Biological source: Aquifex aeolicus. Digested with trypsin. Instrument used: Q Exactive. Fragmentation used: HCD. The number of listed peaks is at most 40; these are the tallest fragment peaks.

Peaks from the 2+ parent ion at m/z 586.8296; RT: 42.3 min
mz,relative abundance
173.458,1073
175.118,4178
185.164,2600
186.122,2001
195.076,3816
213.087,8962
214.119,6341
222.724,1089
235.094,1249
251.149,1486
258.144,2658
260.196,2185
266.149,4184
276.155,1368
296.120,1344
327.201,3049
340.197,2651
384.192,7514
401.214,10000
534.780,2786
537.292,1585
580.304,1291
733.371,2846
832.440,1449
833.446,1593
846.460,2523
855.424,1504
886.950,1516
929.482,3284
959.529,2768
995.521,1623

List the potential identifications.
{"VNLLKEEAEK": "99%"}

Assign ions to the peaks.
186.122: a2 | 214.119: b2 | 258.144: y2-H2O | 276.155: y2 | 327.201: b3 | 537.292: y9++ | 733.371: y6 | 846.460: y7 | 959.529: y8